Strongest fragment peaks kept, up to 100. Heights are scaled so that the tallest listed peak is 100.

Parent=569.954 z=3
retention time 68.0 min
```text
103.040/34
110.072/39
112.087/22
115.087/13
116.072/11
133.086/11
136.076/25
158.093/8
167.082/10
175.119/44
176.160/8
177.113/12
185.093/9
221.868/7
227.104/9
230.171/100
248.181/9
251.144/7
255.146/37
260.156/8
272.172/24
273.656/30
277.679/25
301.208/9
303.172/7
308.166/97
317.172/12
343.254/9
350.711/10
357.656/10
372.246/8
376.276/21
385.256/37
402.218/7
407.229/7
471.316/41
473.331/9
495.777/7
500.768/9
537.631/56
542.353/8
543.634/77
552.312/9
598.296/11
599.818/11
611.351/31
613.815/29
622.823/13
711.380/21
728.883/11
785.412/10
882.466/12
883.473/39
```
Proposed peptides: {"(tmt)-C(cam)RS(ph)LPSSPELPR": 0.90, "(tmt)-C(cam)RSLPSS(ph)PELPR": 0.05}
Localization is not certain.
Formula: C66[13C]4H120N20[15N]O24PS
Explained intensity: 40%
Bonds covered: 7 of 11
Protein: Dual specificity testis-specific protein kinase 1 (Tesk1, O70146)
Location: 437-448
Taxon: Mus musculus
Neutral mass: 1706.840 Da
Stretches of unproven order: C1-R2, S3-L4, P8-E9
Peak labels (best match): 112.09 imm R-NH3 | 158.09 y1-NH3 | 175.12 y1 | 230.17 intact tag | 255.15 y2-NH3 | 272.17 y2 | 273.66 b2 2+ | 308.17 b3-H3PO4 2+ | 385.26 y3 | 611.35 y5 | 785.41 y7 | 882.47 y8

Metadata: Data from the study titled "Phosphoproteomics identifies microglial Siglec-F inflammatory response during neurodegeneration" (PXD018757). Sample from Mus musculus. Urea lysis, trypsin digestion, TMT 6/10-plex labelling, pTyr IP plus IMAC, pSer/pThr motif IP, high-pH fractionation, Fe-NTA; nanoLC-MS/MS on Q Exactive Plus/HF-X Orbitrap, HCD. Experimental condition: method: TMT labelled, phosphopeptide enrichment, LC-MS/MS. The protease used was trypsin. Acquired with HCD fragmentation.